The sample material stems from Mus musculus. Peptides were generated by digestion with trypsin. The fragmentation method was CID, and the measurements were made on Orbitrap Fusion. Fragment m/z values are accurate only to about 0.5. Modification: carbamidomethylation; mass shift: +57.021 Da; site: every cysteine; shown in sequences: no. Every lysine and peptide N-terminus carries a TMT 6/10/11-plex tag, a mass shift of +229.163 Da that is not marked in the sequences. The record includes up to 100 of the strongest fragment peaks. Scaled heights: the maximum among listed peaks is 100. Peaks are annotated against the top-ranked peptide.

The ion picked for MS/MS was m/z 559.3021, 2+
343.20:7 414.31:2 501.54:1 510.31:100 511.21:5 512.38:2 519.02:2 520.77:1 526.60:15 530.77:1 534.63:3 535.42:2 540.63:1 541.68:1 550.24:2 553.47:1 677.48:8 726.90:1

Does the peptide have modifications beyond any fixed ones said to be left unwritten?
Yes, this peptide has phosphorylation on S5.

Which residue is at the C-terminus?
Arginine, i.e. R.

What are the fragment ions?
677.48 is b5-H3PO4 or y7-H3PO4; 510.31 is p-H3PO4++

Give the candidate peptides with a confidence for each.
LAPPS[Phospho]PAR
Assignment confidence: 99%